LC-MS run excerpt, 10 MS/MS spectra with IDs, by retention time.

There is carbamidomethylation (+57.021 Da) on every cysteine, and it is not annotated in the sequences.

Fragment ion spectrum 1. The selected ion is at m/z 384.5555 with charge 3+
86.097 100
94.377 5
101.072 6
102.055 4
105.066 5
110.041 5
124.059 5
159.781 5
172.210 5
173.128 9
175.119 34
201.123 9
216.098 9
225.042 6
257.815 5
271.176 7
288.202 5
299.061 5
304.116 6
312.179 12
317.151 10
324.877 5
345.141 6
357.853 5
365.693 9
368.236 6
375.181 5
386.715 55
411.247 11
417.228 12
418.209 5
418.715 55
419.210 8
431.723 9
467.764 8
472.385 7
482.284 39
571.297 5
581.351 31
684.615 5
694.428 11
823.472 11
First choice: LSQEIVAVHR
Reliability: 99%
Next best: none close
Modified residues: none; Order not fixed by the main ion series: L1-S2
Peak labels: imm L/I (86.097) | y4 (482.284) | y1 (175.119) | y5 (581.351) | y2 (312.179) | y6 (694.428) | y7 (823.472) | y3 (411.247) | a2 (173.128) | internal-SQ (216.098) | b2 (201.123) | y8-NH3++ (467.764) | internal-SQE (345.141) | imm Q (101.072) | imm E (102.055)

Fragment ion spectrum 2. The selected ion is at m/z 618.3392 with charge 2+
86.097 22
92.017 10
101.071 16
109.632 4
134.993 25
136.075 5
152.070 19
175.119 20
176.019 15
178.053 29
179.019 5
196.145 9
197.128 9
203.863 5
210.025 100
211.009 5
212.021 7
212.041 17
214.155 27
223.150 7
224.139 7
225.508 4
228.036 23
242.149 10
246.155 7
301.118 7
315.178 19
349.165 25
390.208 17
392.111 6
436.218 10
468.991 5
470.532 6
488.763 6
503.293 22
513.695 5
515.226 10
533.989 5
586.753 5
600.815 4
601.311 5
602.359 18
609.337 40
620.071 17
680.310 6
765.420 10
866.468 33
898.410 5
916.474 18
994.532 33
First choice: QIQTYVISQR
Reliability: 99%
Next best: none close
Modified residues: none; Order not fixed by the main ion series: Q1-I2, S8-Q9
Peak labels: p-H2O++ (609.337) | y7 (866.468) | y8 (994.532) | a2 (214.155) | imm L/I (86.097) | y4 (503.293) | y1 (175.119) | b8-NH3 (916.474) | y5 (602.359) | y3 (390.208) | a1 (101.071) | b2 (242.149) | y6 (765.420) | b2-H2O (224.139) | y8-H2O++ (488.763) | imm Y (136.075)

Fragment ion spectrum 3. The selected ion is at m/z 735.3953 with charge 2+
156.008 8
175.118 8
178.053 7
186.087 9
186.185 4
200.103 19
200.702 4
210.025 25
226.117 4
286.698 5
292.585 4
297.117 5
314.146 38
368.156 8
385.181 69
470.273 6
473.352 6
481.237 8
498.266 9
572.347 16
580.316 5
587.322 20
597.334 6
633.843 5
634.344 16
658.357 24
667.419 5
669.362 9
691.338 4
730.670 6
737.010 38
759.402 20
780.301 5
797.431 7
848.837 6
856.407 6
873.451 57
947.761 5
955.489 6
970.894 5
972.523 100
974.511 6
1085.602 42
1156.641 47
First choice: NAQAIVNTAGQNIR
Reliability: 99%
Next best: none close
Modified residues: none; Order not fixed by the main ion series: N1-A2, G10-I13
Peak labels: y9 (972.523) | b4 (385.181) | y8 (873.451) | y11 (1156.641) | y10 (1085.602) | b3 (314.146) | y6 (658.357) | y7 (759.402) | y5 (587.322) | internal-AQ (200.103) | y12-NH3++ (634.344) | b2 (186.087) | y13-H2O++ (669.362) | b5 (498.266) | y1 (175.118) | b5-NH3 (481.237) | b4-NH3 (368.156) | b6 (597.334) | y9-NH3 (955.489) | a5 (470.273) | b3-NH3 (297.117) | y12-H2O++ (633.843)

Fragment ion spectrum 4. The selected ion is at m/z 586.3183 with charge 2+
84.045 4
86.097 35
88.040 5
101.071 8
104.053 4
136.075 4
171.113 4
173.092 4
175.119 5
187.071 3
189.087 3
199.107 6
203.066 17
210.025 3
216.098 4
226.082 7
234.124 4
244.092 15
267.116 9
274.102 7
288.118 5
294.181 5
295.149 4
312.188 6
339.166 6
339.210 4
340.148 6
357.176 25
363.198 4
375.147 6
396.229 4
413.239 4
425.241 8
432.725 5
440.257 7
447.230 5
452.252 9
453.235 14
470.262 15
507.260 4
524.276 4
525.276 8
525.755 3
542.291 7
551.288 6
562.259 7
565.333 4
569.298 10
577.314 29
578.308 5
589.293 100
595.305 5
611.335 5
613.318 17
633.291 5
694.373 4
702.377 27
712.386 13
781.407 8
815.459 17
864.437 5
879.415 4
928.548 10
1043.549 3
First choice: QDLLIPETSR
Reliability: 99%
Next best: none close
Modified residues: none; Order not fixed by the main ion series: Q1-D2, P6-E7, T8-S9
Peak labels: y5 (589.293) | imm L/I (86.097) | p-H2O++ (577.314) | y6 (702.377) | b3 (357.176) | y7 (815.459) | b2 (244.092) | b4 (470.262) | b4-NH3 (453.235) | y8 (928.548) | b4-H2O (452.252) | a1 (101.071) | b2-H2O (226.082) | b3-H2O (339.166) | b3-NH3 (340.148) | y1 (175.119) | imm D (88.040) | y3 (363.198) | a2 (216.098) | b5-H2O (565.333) | imm E-H2O (84.045) | y5++ (295.149) | internal-TS (189.087)

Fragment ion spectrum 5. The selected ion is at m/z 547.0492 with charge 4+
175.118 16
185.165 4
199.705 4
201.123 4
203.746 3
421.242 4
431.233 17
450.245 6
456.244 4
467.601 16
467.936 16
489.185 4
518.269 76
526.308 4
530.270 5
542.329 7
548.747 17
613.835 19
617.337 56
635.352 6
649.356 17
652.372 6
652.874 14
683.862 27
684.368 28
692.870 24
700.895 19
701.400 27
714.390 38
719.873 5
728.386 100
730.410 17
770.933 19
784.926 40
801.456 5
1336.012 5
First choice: RIDSVNRITGNASAIVSNAAR
Reliability: 90%
Next best: none close
Modified residues: none; Order not fixed by the main ion series: R1-R7, I8-N11, N18-A20
Peak labels: b14++ (728.386) | y5 (518.269) | y6 (617.337) | b15++ (784.926) | b13-NH3++ (684.368) | b13-H2O++ (683.862) | b13++ (692.870) | b11++ (613.835) | y4 (431.233) | b12++ (649.356) | y7 (730.410) | y1 (175.118) | y8 (801.456) | b14-NH3++ (719.873) | b7++ (421.242)

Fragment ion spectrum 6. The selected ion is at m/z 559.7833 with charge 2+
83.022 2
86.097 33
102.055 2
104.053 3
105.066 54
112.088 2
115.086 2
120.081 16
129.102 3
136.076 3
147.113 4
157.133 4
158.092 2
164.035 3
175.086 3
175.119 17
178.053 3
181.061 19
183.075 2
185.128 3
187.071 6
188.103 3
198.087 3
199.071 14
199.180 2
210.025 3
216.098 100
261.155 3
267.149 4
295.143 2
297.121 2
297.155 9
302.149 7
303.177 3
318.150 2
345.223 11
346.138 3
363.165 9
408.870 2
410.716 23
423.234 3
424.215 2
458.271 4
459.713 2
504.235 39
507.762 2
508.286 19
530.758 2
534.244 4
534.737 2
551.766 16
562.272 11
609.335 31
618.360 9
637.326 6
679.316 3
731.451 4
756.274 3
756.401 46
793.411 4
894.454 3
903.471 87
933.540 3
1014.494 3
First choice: SQFFTYGLR
Reliability: 99%
Next best: none close
Modified residues: none; Order not fixed by the main ion series: S1-Q2, G7-L8
Peak labels: b2 (216.098) | y7 (903.471) | y6 (756.401) | imm L/I (86.097) | y5 (609.335) | y4 (508.286) | y1 (175.119) | imm F (120.081) | b2-NH3 (199.071) | y3 (345.223) | b3 (363.165) | internal-FF-CO (267.149) | imm Y (136.076) | a2 (188.103) | y8-NH3 (1014.494) | b3-NH3 (346.138) | b2-H2O (198.087) | imm R-NH3 (112.088) | internal-FF (295.143) | y1-NH3 (158.092)

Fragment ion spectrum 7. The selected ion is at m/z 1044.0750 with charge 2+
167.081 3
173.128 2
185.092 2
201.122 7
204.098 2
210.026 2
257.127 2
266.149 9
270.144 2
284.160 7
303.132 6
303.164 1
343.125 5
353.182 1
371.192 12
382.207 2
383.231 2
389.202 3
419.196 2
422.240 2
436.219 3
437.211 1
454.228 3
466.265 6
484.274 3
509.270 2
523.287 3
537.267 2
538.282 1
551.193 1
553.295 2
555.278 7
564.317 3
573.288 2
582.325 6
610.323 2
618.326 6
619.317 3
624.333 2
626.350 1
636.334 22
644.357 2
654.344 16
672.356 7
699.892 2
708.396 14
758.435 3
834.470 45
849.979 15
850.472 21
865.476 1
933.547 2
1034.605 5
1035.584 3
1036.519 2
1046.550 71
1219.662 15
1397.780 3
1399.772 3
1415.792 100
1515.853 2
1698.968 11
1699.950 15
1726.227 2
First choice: VTSTPSVPVGQTVPLTTFQK
Reliability: 99%
Next best: none close
Modified residues: none; Order not fixed by the main ion series: V1-T2, S3-T4, P5-S6, P8-V9, G10-Q11, P14-L15, F18-K20
Peak labels: y13 (1415.792) | y7 (834.470) | b9-H2O (850.472) | b7-H2O (654.344) | y11 (1219.662) | y16++ (849.979) | y13++ (708.396) | b4-H2O (371.192) | y16 (1698.968) | internal-PSV-H2O (266.149) | b7 (672.356) | b6-H2O (555.278) | b2 (201.122) | internal-PSV (284.160) | internal-PVGQTV (582.325) | y9 (1034.605) | y4 (523.287) | b4 (389.202) | y13-H2O (1397.780) | internal-PS-H2O (167.081) | y5 (624.333) | b11-NH3 (1036.519) | internal-PS (185.092) | y3 (422.240) | internal-PVGQ (382.207) | b6 (573.288) | a7 (644.357) | y13-NH3++ (699.892) | internal-SVPV (383.231) | y8 (933.547) | b3-H2O (270.144) | a2 (173.128)

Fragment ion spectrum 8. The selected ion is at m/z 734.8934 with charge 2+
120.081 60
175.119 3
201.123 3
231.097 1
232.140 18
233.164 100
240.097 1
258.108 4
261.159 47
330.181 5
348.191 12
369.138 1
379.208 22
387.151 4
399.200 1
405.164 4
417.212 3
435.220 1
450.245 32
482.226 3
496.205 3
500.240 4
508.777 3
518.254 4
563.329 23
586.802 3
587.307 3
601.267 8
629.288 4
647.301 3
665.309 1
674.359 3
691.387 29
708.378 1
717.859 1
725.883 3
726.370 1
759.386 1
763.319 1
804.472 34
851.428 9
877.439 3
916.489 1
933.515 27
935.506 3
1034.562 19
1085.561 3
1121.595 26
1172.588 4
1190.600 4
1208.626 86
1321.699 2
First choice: FLSSTELQIAFGR
Reliability: 99%
Next best: none close
Modified residues: none; Order not fixed by the main ion series: none
Peak labels: a2 (233.164) | y11 (1208.626) | imm F (120.081) | b2 (261.159) | y7 (804.472) | y4 (450.245) | y6 (691.387) | y8 (933.515) | y10 (1121.595) | y5 (563.329) | y3 (379.208) | y9 (1034.562) | y2 (232.140) | b3 (348.191) | b3-H2O (330.181) | internal-SSTE (405.164) | y1 (175.119) | b4-H2O (417.212) | internal-LS (201.123) | b6-H2O (647.301) | y6-NH3 (674.359) | p-H2O++ (725.883) | y9-H2O++ (508.777) | y12 (1321.699) | y8-NH3 (916.489) | internal-TE (231.097) | b6 (665.309) | b4 (435.220)

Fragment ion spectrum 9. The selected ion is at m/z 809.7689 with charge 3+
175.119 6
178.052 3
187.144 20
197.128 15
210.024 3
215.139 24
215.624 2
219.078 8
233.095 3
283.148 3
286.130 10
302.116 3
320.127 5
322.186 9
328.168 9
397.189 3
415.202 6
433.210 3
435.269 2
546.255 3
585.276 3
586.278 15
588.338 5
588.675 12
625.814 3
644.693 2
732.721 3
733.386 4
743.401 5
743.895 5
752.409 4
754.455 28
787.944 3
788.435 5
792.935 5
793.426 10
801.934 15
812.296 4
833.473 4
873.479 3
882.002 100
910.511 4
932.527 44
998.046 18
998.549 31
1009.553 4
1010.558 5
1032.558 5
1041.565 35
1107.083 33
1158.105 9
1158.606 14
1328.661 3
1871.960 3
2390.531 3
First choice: ITMSMTPPLVSMLRDPLLQQR
Reliability: 90%
Next best: none close
Modified residues: none; Order not fixed by the main ion series: I1-T2, P8-D15, P16-Q20
Peak labels: y15++ (882.002) | y16++ (932.527) | y18++ (1041.565) | y19++ (1107.083) | y17++ isotope (998.549) | y6 (754.455) | b2 (215.139) | a2 (187.144) | y17++ (998.046) | b2-H2O (197.128) | b3-H2O (328.168) | internal-MS (219.078) | y1 (175.119) | b4-H2O (415.202) | y18-H2O++ (1032.558) | internal-TMS (320.127) | y14++ (833.473) | b4 (433.210) | internal-TM (233.095) | internal-TMS-H2O (302.116)

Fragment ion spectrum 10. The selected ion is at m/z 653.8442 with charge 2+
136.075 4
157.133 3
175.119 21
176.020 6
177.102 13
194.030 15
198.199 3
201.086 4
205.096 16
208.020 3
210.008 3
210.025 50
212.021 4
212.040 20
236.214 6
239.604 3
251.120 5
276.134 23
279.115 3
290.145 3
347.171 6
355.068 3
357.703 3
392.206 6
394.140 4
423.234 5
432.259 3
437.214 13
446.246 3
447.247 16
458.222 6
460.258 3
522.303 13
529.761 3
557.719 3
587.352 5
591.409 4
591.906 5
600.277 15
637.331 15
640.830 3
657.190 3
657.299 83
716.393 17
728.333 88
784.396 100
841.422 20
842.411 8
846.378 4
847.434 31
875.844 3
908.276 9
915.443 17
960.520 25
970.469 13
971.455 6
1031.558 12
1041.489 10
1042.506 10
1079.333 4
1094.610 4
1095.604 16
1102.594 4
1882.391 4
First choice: GFAALMEDLLAR
Reliability: 99%
Next best: none close
Modified residues: none; Order not fixed by the main ion series: G1-F2, D8-A11
Peak labels: y7 (847.434) | y8 (960.520) | b3 (276.134) | y1 (175.119) | y6 (716.393) | b2 (205.096) | a2 (177.102) | y9 (1031.558) | b4 (347.171) | y5 (587.352) | y10 (1102.594) | a5 (432.259) | b5 (460.258)

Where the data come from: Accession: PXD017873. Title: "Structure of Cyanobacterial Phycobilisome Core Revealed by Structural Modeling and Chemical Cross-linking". Sample source (organism): Synechocystis sp. PCC 6803 substr. GT-S. The sample: treatment: BS3 chemical cross-linking. Protein cleavage by trypsin. Acquisition was done on Q Exactive HF.